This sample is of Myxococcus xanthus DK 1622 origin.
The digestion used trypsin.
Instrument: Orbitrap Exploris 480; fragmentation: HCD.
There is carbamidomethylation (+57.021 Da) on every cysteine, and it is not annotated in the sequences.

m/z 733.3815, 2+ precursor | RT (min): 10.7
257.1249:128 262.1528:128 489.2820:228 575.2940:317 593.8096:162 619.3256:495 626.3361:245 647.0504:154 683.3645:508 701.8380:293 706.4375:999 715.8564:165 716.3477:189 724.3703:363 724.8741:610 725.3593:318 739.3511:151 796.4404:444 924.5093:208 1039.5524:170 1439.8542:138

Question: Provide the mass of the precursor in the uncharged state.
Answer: Computed: 1464.748 Da. Method: (m/z − 1.00728) × 2.

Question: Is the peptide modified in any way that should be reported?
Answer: Negative.

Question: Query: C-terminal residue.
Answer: It is arginine (R).

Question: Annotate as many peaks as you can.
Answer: {"y2 +SR": 262.1528, "y4 +QV": 489.2820, "y5 +H": 626.3361, "y6 +G": 683.3645, "y7 +L": 796.4404, "y8 +Q": 924.5093, "y11^2 +AQN": 619.3256, "y10-NH3^2": 575.2940, "b11-H2O^2": 593.8096, "prec-H2O^2": 724.3703, "prec-NH3^2": 724.8741}

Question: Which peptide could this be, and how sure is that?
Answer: EVAQNQLGHQVSR
Confidence in the match: 99%
Other possibilities: none found

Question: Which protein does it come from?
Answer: DnaK family protein (MXAN_3778, Q1D5W3), residues 301 to 313.